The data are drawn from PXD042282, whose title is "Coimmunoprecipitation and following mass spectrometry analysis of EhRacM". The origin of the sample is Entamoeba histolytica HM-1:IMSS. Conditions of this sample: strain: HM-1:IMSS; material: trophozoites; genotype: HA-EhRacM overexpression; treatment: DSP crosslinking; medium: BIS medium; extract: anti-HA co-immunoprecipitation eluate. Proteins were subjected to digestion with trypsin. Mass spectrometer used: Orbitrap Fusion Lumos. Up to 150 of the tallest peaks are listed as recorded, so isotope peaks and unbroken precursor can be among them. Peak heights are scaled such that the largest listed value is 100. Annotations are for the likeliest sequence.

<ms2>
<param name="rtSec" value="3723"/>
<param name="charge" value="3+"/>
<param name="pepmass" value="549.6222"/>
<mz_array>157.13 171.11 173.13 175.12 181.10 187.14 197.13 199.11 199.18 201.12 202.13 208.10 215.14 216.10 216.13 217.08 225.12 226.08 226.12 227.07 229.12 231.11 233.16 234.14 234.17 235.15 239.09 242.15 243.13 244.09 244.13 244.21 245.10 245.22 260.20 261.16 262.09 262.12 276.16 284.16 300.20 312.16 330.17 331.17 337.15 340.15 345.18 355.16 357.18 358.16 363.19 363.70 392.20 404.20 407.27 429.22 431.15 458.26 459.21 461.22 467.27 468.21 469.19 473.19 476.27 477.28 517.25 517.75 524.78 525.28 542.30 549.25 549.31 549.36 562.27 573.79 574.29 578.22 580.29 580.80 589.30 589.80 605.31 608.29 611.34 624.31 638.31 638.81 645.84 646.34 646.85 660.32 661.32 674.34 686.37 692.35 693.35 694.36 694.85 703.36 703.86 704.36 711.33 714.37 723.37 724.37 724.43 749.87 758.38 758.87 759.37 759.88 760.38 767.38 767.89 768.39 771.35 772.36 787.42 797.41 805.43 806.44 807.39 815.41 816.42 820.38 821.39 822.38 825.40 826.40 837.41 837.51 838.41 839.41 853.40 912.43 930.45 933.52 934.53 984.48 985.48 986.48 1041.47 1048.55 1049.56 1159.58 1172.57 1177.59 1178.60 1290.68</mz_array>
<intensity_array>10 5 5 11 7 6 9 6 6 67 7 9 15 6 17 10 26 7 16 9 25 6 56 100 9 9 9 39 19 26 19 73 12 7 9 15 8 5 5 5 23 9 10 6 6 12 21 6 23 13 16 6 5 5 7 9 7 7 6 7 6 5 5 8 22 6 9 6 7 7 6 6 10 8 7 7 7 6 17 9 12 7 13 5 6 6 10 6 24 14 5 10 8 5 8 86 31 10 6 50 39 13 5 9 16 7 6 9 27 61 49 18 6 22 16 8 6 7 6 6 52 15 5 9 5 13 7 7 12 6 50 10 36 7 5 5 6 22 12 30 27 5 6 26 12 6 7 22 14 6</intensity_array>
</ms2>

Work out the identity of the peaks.
| m/z | ion |
|---|---|
| 234.14 | y2 |
| 363.19 | y3 |
| 476.27 | y4 |
| 605.31 | y5 |
| 692.35 | y6 |
| 805.43 | y7 |
| 933.52 | y8 |
| 467.27 | y8(2+) |
| 1048.55 | y9 |
| 524.78 | y9(2+) |
| 1177.59 | y10 |
| 589.30 | y10(2+) |
| 1290.68 | y11 |
| 645.84 | y11(2+) |
| 703.36 | y12(2+) |
| 767.38 | y13(2+) |
| 242.15 | b2 |
| 357.18 | b3 |
| 216.13 | y2-H2O |
| 345.18 | y3-H2O |
| 458.26 | y4-H2O |
| 674.34 | y6-H2O |
| 787.42 | y7-H2O |
| 1159.58 | y10-H2O |
| 580.29 | y10-H2O(2+) |
| 694.85 | y12-NH3(2+) |
| 758.38 | y13-H2O(2+) |
| 758.87 | y13-NH3(2+) |
| 225.12 | b2-NH3 |
| 340.15 | b3-NH3 |
| 825.40 | b7-NH3 |
| 173.13 | internal-IS-CO |
| 201.12 | internal-IS |
| 215.14 | internal-LE-CO |
| 216.10 | internal-QD-CO |
| 217.08 | internal-SE |
| 229.12 | internal-DL |
| 243.13 | internal-LE |
| 244.09 | internal-QD |
| 244.13 | internal-DK |
| 312.16 | internal-ISE-H2O |
| 330.17 | internal-ISE |
| 358.16 | internal-DLE |
| 459.21 | internal-SELE |
| 473.19 | internal-DLED |
| 202.13 | internal-IS 13C |
| 235.15 | y2 13C |
| 477.28 | y4 13C |
| 525.28 | y9(2+) 13C |
| 580.80 | y10-H2O(2+) 13C |
| 589.80 | y10(2+) 13C |
| 646.34 | y11(2+) 13C |
| 646.85 | y11(2+) 13C2 |
| 693.35 | y6 13C |
| 703.86 | y12(2+) 13C |
| 704.36 | y12(2+) 13C2 |
| 759.37 | y13-NH3(2+) 13C |
| 759.88 | y13-NH3(2+) 13C2 |
| 760.38 | y13-NH3(2+) 13C3 |
| 767.89 | y13(2+) 13C |
| 768.39 | y13(2+) 13C2 |
| 806.44 | y7 13C |
| 826.40 | b7-NH3 13C |
| 934.53 | y8 13C |
| 1049.56 | y9 13C |
| 1178.60 | y10 13C |

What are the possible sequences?
IQDLEDKISELESK
How sure: secure, 99%